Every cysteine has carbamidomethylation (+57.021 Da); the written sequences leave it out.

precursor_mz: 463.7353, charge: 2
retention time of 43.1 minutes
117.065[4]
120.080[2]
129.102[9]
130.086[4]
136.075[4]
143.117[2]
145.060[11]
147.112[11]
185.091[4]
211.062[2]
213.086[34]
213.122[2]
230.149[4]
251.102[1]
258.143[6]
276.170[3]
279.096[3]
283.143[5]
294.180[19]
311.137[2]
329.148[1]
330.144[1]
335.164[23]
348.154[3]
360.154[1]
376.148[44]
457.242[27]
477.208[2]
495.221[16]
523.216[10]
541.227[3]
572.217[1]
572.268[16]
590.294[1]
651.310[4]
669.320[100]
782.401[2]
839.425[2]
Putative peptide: SGIPDYFK (very high, 99%)
Calculated monoisotopic mass: 925.4545 Da
Precursor error: +1.6 ppm
Matched intensity: 91%
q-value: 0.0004
Specificity: one end was not made by the enzyme
Order not shown by the fragments: none
Identified fragments: 147.11 y1, 294.18 y2, 457.24 y3, 572.27 y4, 669.32 y5, 335.16 y5 2+, 782.40 y6, 839.43 y7, 145.06 b2, 258.14 b3, 129.10 y1-H2O, 130.09 y1-NH3, 276.17 y2-H2O, 651.31 y5-H2O, 117.07 a2, 230.15 a3, 185.09 int. PD-CO, 213.09 int. PD, 251.10 int. DY-CO, 279.10 int. DY, 283.14 int. YF-CO, 311.14 int. YF, 376.15 int. PDY, 523.22 int. PDYF, 120.08 imm F, 136.08 imm Y

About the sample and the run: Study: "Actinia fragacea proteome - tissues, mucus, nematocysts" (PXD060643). The analysed material came from Actinia fragacea. Experimental condition: extract: SDT buffer protein extract, trypsin digest. Proteins were digested with trypsin. The peptides were measured on Q Exactive HF.